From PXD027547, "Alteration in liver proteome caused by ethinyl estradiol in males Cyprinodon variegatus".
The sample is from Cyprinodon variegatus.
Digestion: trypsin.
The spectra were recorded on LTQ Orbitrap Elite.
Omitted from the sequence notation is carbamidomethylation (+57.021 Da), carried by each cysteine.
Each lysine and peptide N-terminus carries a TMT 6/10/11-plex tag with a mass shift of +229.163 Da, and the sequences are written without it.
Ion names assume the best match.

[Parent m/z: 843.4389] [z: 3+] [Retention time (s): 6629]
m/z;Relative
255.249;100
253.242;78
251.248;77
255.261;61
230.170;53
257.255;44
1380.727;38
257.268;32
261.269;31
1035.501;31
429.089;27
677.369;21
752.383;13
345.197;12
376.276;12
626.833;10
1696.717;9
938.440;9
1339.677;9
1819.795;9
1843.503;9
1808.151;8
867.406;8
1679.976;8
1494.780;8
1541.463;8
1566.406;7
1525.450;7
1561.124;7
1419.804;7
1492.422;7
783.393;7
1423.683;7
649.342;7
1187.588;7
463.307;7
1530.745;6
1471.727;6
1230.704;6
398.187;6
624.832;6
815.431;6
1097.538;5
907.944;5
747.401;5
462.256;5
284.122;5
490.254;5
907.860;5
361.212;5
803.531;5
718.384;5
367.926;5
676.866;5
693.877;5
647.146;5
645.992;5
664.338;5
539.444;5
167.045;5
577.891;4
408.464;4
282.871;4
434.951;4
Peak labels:
  230.17 whole tag
  361.21 b1
  376.28 y1
  462.26 a2
  463.31 y2
  490.25 b2
  626.83 b6++
  747.40 b8++
  752.38 y4
  867.41 y5
  938.44 y6
  1035.50 y7
  1380.73 b7
Plausible peptides:
- MEEFKEQLPADECSK (confidence 0.99)
PTMs: only the fixed ones | Elemental formula: C101[13C]12H181N22[15N]3O35S2 | Intensity explained: 21% | Bond coverage: 10 of 14 | Precursor neutral mass: 2527.295 Da | Residues the ladder does not order: E3-E6, E12-C13